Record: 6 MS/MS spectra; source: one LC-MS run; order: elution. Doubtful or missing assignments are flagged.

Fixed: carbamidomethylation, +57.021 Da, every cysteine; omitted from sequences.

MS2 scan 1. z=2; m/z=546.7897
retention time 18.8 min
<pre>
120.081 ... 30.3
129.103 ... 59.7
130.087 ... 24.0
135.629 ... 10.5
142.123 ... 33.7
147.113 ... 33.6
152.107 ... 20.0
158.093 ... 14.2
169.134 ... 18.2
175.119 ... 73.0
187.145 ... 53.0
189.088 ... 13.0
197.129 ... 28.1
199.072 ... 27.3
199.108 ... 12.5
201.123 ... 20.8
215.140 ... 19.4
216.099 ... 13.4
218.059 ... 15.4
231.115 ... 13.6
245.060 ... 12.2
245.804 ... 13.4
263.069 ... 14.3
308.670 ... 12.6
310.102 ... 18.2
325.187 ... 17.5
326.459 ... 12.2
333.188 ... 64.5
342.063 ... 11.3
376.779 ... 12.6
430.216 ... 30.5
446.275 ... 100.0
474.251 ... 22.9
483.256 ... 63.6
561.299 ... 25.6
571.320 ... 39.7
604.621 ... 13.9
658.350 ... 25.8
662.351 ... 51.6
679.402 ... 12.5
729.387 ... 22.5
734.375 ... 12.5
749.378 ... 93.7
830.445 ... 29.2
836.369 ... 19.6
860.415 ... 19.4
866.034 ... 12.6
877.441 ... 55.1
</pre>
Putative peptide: LTQSTDIGTR selected as M+1, confident, 99%
Molecular formula: C44H78N14O18
Monoisotopic mass: 1090.5619 Da
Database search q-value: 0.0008
Stretches of unproven order: L1-T2, G8-T9
Peak annotations:
y1-NH3+: 158.093
y1+: 175.119
a2+: 187.145
internal-ST: 189.088
b2-H2O+: 197.129
b2+: 215.140
internal-QS: 216.099
b3-H2O+: 325.187
y3+: 333.188
y8-H2O++: 430.216
y4+: 446.275
y5+: 561.299
y6+: 662.351
y7+: 749.378
y8-NH3+: 860.415
y8+: 877.441

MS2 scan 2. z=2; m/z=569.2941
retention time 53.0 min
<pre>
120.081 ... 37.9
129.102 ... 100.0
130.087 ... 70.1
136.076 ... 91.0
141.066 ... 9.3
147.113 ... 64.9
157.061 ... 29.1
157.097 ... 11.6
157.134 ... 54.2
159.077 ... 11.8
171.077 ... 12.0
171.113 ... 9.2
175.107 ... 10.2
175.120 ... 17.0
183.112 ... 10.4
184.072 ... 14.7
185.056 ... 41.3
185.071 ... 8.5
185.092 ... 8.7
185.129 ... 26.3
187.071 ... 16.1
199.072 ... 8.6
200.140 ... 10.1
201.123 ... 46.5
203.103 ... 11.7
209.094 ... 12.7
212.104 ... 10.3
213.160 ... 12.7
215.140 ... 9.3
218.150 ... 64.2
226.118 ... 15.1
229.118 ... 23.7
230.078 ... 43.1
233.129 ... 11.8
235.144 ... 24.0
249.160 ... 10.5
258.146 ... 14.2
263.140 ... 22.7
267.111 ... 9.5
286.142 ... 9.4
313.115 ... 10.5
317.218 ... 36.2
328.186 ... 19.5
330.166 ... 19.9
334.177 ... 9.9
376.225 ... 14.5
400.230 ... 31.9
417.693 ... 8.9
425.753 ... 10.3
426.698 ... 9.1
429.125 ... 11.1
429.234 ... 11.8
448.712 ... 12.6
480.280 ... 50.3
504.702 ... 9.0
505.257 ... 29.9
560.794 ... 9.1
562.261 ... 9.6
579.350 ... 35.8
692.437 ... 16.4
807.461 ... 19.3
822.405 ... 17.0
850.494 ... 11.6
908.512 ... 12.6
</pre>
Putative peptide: NN(+0.98)TDLVYVAK, probable, 85%; or N(+0.98)NTDLVYVAK, unlikely, 10%
Too few site-determining ions to place the modification firmly.
Molecular formula: C50H80N12O18
Monoisotopic mass: 1136.5714 Da
Stretches of unproven order: N1-N2
Peak annotations under the best match:
y1-H2O+: 129.102
y1-NH3+: 130.087
imm Y: 136.076
y1+: 147.113
y2-H2O+: 200.140
y2-NH3+: 201.123
y2+: 218.150
b2+: 230.078
b3-H2O+: 313.115
y3+: 317.218
internal-DLV: 328.186
internal-TDL: 330.166
internal-YVA: 334.177
internal-LVY: 376.225
b4-NH3+: 429.125
internal-TDLV: 429.234
y4+: 480.280
y5+: 579.350
y6+: 692.437
y7+: 807.461
y8+: 908.512

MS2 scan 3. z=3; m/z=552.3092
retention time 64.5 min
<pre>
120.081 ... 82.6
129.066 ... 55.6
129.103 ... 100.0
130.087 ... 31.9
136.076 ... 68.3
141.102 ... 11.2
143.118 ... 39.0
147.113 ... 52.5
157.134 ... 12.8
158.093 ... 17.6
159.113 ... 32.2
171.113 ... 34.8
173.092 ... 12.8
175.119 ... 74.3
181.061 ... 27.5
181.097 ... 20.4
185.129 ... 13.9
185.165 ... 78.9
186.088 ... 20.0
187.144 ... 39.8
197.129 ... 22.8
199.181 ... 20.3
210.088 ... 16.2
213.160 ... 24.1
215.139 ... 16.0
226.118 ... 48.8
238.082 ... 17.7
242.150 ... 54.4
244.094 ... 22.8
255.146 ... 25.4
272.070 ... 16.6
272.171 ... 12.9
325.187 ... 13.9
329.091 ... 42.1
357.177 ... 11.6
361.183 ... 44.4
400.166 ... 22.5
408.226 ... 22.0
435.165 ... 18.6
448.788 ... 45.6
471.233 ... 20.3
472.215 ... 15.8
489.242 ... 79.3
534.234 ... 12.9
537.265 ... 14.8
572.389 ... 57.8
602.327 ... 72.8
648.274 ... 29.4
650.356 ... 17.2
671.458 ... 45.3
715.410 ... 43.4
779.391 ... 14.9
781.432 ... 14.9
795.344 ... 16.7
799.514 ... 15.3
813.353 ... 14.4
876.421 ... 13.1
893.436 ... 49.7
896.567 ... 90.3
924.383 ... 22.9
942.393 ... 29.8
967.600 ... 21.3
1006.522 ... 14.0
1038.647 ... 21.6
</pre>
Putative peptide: ECGVGLAAPQVGVLKR selected as M+1, probable, 90%
Molecular formula: C71H124N22O21S
Monoisotopic mass: 1652.9032 Da
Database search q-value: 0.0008
Stretches of unproven order: E1-L6, G12-K15
Peak annotations:
y1-NH3+: 158.093
y1+: 175.119
internal-GLA: 242.150
b2-H2O+: 272.070
internal-PQV: 325.187
b3-H2O+: 329.091
y8++: 448.788
y5+: 572.389
y6+: 671.458
y7+: 799.514
y8+: 896.567
y9+: 967.600
y10+: 1038.647

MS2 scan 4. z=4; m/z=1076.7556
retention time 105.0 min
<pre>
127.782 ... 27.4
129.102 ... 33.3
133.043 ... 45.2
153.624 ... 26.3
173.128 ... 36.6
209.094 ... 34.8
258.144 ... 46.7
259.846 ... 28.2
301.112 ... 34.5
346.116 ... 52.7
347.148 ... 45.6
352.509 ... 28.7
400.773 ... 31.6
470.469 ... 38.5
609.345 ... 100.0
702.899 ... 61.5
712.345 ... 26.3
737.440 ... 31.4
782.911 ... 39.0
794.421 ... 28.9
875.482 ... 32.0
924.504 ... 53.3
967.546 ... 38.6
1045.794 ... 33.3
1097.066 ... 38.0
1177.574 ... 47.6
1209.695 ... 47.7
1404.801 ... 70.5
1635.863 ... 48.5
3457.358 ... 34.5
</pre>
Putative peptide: TVGIENNPCFDNSNCLLCGQCVIACPVGALTEKPHISR selected as M+3, unlikely, 20%; or TVGIEN(+0.98)NPCFDNSNCLLCGQCVIACPVGALTEKPHISR selected as M+2, unlikely, 10%; or TVGIENNPCFDNSN(+0.98)CLLCGQCVIACPVGALTEKPHISR selected as M+2, unlikely, 10%; or TVGIENNPCFDN(+0.98)SNCLLCGQCVIACPVGALTEKPHISR selected as M+2, unlikely, 10%
The 1 Da shift has two readings: isotope or deamidation.
Peak annotations under the best match:
imm C(cam): 133.043
a2+: 173.128
b3+: 258.144
internal-CGQ: 346.116
y5+: 609.345
y13++: 702.899
y6+: 737.440
y14++: 782.911
y17++: 924.504
y20++: 1097.066
y13+: 1404.801
y15+: 1635.863

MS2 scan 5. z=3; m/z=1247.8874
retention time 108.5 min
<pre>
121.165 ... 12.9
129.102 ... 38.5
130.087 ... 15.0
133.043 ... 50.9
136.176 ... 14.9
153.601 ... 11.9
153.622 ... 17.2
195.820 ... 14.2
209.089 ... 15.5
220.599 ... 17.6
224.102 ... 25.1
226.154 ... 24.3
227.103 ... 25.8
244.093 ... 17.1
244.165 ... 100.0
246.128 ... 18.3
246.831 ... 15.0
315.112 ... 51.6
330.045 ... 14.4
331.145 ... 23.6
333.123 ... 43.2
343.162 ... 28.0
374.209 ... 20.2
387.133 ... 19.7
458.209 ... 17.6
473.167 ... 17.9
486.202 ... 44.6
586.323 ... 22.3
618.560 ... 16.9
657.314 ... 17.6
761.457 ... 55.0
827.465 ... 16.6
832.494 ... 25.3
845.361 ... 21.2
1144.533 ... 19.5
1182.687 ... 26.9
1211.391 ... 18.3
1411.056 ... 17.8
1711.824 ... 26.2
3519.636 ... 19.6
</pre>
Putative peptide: ATCISCGLCPEVCPDVFDMDDDGKAVAAVNEVPK selected as M+2, possible, 60%
Peak annotations:
y1-H2O+: 129.102
y1-NH3+: 130.087
imm C(cam): 133.043
y2-H2O+: 226.154
y2+: 244.165
b3-H2O+: 315.112
internal-CGL: 331.145
b3+: 333.123
internal-VNE: 343.162
internal-CPE: 387.133
internal-CPEV: 486.202
y5+: 586.323
y8+: 827.465
b8-H2O+: 845.361
y12+: 1182.687

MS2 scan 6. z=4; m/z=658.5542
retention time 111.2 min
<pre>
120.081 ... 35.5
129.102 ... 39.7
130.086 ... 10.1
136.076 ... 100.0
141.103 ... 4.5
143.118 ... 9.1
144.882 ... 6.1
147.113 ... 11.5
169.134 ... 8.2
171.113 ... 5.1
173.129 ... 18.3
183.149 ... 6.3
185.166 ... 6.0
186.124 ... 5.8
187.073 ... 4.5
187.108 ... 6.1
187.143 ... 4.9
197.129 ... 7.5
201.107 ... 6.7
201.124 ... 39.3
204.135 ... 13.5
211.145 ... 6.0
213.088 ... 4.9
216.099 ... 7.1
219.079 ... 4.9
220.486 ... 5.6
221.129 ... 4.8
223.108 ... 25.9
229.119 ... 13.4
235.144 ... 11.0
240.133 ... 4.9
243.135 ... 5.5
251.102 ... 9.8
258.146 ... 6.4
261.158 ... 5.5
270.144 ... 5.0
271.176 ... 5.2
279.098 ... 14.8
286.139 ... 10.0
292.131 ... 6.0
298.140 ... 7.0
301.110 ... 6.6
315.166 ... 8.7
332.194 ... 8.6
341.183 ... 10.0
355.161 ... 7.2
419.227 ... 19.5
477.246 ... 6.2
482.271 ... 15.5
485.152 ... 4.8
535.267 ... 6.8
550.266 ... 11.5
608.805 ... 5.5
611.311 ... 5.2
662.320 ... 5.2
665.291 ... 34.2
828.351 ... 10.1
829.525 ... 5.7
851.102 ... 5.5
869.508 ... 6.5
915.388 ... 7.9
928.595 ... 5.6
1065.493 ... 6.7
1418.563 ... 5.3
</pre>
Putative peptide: EKDVEKFEDYVYGLSYDMSQGK selected as M+1, probable, 90%
Molecular formula: C117H172N26O41S
Monoisotopic mass: 2629.1894 Da
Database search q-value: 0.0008
Stretches of unproven order: E1-K2, D3-L14
Peak annotations:
imm F: 120.081
y1-H2O+: 129.102
y1-NH3+: 130.086
imm Y: 136.076
internal-GL-CO: 143.118
y1+: 147.113
internal-GL: 171.113
internal-LS-CO: 173.129
y2-H2O+: 186.124
y2-NH3+: 187.108
internal-LS: 201.124
y2+: 204.135
internal-SQ: 216.099
internal-MS: 219.079
internal-SY-CO: 223.108
internal-VE: 229.119
b2-H2O+: 240.133
internal-SY: 251.102
b2+: 258.146
internal-DY: 279.098
y3-NH3+: 315.166
y3+: 332.194
b3-H2O+: 355.161
y4+: 419.227
y5+: 550.266
y6+: 665.291
y7+: 828.351
y8+: 915.388

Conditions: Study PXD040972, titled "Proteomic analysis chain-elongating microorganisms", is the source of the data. Sample details: organism: Clostridium kluyveri-dominated enrichment culture; material: cell pellet; medium: mineral medium. Digested with trypsin. The peptide ions were fragmented by HCD; the mass spectrometer was Q Exactive.